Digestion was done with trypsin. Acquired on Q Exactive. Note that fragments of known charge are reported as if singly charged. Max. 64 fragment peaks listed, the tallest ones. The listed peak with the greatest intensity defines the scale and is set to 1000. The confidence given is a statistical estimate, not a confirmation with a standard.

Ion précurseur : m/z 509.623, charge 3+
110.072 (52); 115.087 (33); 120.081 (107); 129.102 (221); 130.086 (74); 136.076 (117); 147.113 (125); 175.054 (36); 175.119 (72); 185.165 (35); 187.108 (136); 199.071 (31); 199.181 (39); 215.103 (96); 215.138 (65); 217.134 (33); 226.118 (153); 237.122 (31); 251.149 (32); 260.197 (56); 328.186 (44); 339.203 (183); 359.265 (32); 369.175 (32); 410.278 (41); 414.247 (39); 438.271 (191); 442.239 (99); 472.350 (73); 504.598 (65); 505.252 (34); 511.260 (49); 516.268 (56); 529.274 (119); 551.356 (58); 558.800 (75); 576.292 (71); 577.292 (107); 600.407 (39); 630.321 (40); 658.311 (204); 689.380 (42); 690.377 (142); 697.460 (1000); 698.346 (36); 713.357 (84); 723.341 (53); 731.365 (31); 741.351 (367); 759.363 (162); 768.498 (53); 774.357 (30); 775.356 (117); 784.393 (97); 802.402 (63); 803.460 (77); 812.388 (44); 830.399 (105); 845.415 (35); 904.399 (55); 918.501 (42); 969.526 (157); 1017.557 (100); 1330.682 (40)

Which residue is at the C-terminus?
K = lysine.

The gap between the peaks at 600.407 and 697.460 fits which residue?
A gap of 97.053 fits proline (P), residue mass 97.053.

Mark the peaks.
{"147.113": "y1+ +K", "260.197": "y2+ +I", "359.265": "y3+ +V", "472.350": "y4+ +L", "600.407": "y5+ +Q", "697.460": "y6+ +P", "768.498": "y7+ +A", "442.239": "b4+", "529.274": "b5+ +S", "658.311": "b6+ +E", "759.363": "b7+ +T", "830.399": "b8+ +A", "129.102": "y1-H2O+", "130.086": "y1-NH3+", "511.260": "b5-H2O+", "741.351": "b7-H2O+", "812.388": "b8-H2O+", "576.292": "b11-NH3++", "414.247": "a4+", "630.321": "a6+", "731.365": "a7+", "802.402": "a8+", "226.118": "PQ internal", "339.203": "PQL internal", "438.271": "PQLV internal", "551.356": "PQLVI internal"}

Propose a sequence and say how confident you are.
DRGISETAPQLVIK
Match confidence: 99%

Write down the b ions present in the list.
b4, b5, b6, b7 and b8.

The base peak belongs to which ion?
That's y6+ at m/z 697.460, in other words the last 6 residues (PQLVIK), charge 1+.